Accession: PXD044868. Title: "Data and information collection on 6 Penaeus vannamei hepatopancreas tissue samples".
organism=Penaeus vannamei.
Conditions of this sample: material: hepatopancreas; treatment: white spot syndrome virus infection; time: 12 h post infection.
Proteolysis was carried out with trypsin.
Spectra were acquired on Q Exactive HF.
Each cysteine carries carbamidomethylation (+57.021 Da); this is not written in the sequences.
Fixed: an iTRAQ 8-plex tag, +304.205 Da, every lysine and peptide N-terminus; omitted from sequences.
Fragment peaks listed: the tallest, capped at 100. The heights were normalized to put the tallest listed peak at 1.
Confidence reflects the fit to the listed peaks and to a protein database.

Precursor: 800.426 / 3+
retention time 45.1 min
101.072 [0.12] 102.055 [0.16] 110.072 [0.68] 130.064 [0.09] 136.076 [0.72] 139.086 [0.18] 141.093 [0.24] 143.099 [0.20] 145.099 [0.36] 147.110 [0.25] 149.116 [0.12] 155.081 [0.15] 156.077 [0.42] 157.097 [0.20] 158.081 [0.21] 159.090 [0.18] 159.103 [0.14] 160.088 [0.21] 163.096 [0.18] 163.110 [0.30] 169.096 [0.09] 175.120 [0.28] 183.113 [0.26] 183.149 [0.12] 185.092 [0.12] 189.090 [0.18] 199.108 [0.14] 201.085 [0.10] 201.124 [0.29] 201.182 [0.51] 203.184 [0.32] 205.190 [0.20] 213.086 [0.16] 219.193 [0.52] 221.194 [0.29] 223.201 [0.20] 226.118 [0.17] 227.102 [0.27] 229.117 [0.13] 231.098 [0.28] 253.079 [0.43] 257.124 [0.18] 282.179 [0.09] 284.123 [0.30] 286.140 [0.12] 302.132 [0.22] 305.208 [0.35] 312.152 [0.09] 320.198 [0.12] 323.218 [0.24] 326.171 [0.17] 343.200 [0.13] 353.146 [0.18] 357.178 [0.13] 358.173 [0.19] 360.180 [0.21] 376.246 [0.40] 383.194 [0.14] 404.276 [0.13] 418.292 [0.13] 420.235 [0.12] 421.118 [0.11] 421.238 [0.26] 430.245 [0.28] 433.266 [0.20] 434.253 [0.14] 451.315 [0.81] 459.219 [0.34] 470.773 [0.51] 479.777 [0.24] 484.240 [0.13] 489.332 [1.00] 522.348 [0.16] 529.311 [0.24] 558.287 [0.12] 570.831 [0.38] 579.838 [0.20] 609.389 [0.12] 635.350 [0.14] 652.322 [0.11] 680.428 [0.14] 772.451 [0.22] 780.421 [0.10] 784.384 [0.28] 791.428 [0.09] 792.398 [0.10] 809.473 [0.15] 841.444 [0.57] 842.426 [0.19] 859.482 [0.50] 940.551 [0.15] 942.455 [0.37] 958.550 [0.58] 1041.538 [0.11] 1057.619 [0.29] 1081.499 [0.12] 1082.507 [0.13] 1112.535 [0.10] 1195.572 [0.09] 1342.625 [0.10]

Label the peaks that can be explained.
156.077 -> y1 | 257.124 -> y2 | 358.173 -> y3 | 459.219 -> y4 | 558.287 -> y5 | 784.384 -> y7 | 942.455 -> y9 | 376.246 -> b1 | 489.332 -> b2 | 772.451 -> b5 | 859.482 -> b6 | 958.550 -> b7 | 1057.619 -> b8 | 282.179 -> int. LPA | 284.123 -> int. PAD | 302.132 -> int. DSV | 326.171 -> int. PEV | 383.194 -> int. GPEV | 102.055 -> imm(E) | 110.072 -> imm(H)

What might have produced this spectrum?
ALPADSVVTEAVTGPEVTTTH
Match probability: 0.99

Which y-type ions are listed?
y1, y2, y3, y4, y5, y7 and y9.